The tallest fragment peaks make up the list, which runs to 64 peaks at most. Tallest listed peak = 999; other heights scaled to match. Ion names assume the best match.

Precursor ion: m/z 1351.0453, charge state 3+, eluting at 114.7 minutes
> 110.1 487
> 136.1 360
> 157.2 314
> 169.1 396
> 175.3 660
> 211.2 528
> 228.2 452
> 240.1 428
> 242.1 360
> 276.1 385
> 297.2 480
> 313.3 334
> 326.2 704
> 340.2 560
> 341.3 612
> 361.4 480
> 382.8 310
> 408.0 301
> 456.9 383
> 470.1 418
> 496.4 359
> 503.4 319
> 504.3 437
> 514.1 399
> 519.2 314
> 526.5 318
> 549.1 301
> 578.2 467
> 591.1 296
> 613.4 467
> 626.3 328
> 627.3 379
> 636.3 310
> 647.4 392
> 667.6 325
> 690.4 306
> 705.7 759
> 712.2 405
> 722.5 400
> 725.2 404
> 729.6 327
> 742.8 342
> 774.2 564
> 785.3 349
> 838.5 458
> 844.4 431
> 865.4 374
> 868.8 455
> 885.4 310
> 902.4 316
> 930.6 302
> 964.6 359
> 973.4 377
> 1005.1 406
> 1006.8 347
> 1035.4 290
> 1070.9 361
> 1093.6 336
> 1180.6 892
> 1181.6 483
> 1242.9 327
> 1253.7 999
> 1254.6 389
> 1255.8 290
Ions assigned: 175.3: y1 +R | 361.4: y3 +SV | 844.4: y8 | 1253.7: y13 | 885.4: b7 | 1180.6: b10 +SAH | 591.1: b10 2+ | 902.4: b16 2+ | 1242.9: b22 2+ | 242.1: a2 | 110.1: immonium H | 136.1: immonium Y | 1181.6: b10 iso1 | 1254.6: y13 iso1
Suggested sequence: RLNLFQLSAHPGIVQEGYDETDEIAPGAALGSLLLSVR isolated at M+1
Estimated probability: 0.60
Other candidates: RLNLFQLSAHPGIVQ[Deamidated]EGYDETDEIAPGAALGSLLLSVR, 0.10
Observed mass: 4050.114 Da (M+1 peak)

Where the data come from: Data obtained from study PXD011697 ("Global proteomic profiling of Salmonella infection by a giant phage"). The sample analysed here came from Salmonella phage SPN3US. The sample: material: cells; medium: M9CA medium with glucose. The peptides result from digestion with trypsin. MS/MS acquired on Orbitrap Fusion Lumos. Expect fragment mass errors of up to 0.5 m/z.